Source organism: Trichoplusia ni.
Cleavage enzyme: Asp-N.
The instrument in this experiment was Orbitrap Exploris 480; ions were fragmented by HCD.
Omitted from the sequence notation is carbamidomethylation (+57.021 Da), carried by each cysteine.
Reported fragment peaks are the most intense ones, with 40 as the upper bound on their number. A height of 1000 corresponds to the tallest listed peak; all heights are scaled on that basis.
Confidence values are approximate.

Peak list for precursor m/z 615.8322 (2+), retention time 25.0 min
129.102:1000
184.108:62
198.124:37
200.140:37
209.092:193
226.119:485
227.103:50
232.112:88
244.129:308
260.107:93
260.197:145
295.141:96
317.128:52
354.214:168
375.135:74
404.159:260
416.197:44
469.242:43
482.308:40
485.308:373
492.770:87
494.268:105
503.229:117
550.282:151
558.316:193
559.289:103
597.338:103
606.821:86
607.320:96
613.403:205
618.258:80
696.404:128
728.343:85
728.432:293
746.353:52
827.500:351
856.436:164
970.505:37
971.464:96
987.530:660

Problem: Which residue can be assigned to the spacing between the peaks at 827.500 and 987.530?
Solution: The separation is 160.030, consistent with cysteine (C) with carbamidomethylation at residue mass 160.031.

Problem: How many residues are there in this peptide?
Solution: Number of residues: 11.

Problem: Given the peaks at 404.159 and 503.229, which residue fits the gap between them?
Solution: For a gap of 99.070, the match is valine (V), with residue mass 99.068.

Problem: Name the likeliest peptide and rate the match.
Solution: DKCVDKPGAKL
Assignment confidence: 0.99

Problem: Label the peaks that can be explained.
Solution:
- 200.140: internal AK
- 226.119: b2-H2O
- 227.103: b2-NH3
- 232.112: internal CV-CO
- 244.129: b2
- 260.107: internal CV
- 260.197: y2
- 354.214: internal KPGA
- 375.135: internal CVD
- 404.159: b3
- 485.308: y5
- 494.268: y9^2+
- 503.229: b4
- 550.282: b10^2+
- 558.316: y10^2+
- 606.821: prec-H2O^2+
- 607.320: prec-NH3^2+
- 613.403: y6
- 618.258: b5
- 728.343: b6-H2O
- 728.432: y7
- 746.353: b6
- 827.500: y8
- 970.505: y9-NH3
- 971.464: b9
- 987.530: y9

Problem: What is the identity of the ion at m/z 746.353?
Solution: mz=746.353; ion=b6; description=the first 6 residues (DKCVDK), charge 1+

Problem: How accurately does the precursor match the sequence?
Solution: Computed m/z 615.8292, giving +4.9 ppm error.

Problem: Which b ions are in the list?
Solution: b2, b3, b4, b5, b6, b9 and b10.